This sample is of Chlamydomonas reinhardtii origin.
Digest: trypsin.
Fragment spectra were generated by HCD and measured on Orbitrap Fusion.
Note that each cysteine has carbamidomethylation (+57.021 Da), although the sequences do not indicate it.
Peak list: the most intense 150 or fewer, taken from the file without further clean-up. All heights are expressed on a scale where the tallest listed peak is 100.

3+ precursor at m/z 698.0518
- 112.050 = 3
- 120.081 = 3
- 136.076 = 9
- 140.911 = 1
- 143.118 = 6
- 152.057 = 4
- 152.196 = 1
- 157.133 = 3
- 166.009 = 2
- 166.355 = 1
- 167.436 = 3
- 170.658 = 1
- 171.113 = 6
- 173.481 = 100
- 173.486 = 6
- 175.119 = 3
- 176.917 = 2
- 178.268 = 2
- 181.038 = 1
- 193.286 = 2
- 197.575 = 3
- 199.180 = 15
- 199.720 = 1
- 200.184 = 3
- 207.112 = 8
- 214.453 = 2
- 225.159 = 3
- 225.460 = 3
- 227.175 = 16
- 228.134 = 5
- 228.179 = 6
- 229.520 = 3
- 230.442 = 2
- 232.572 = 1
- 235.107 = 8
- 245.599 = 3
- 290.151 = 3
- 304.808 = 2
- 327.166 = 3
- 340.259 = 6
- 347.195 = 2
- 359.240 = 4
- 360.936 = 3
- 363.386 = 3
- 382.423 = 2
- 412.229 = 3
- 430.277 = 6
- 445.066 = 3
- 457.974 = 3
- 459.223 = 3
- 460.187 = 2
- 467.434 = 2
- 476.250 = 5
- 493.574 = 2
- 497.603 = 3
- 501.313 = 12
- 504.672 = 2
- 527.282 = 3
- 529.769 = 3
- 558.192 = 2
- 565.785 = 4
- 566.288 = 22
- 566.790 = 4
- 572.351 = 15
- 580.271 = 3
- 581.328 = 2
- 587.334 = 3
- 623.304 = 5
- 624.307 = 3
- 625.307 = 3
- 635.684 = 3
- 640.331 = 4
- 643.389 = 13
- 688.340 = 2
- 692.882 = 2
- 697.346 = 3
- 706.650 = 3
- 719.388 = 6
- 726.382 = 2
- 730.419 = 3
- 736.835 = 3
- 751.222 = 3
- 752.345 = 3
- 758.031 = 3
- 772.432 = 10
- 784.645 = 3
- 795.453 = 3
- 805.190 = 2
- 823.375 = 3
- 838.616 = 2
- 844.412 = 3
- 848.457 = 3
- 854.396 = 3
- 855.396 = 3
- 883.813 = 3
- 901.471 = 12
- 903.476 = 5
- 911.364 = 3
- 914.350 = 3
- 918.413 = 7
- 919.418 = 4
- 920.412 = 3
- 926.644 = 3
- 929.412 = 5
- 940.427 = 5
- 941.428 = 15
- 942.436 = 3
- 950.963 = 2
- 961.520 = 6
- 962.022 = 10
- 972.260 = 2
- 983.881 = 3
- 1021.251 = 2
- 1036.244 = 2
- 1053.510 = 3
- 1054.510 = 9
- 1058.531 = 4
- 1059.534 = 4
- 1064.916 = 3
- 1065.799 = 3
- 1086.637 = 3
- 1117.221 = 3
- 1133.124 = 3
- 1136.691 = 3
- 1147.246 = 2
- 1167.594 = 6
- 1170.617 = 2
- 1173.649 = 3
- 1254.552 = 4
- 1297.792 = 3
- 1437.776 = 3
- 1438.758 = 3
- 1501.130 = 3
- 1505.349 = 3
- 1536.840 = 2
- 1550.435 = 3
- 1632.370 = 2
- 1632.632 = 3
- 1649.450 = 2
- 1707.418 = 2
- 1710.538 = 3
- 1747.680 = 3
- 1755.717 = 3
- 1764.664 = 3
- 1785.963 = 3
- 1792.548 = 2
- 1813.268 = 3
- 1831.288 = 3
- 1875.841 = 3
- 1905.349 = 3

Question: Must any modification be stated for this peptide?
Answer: Nope.

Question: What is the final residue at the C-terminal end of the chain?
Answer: Arginine (R)

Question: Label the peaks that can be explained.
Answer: 175.12 [y1 +R], 359.24 [y3 +IA], 430.28 [y4 +A], 501.31 [y5 +A], 572.35 [y6 +A], 643.39 [y7 +A], 772.43 [y8 +E], 901.47 [y9 +E], 1437.78 [y15], 719.39 [y15^2+], 961.52 [y19^2+], 171.11 [b2 +AV], 527.28 [b5 +VQE], 1167.59 [y12-17], 903.48 [y18-17^2+], 587.33 [b12-18^2+], 143.12 [a2], 962.02 [y19^2+ M+1]

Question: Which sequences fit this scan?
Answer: AVVQEKPVGPSVEEAAAAIAR
Assignment confidence: very strong
Likely co-fragmented peptide: LLIISTEPYSEK (2+, m/z 696.89): 227.18 [b2], 340.26 [b3], 623.30 [y5], 752.35 [y6], 940.43 [y8], 1053.51 [y9]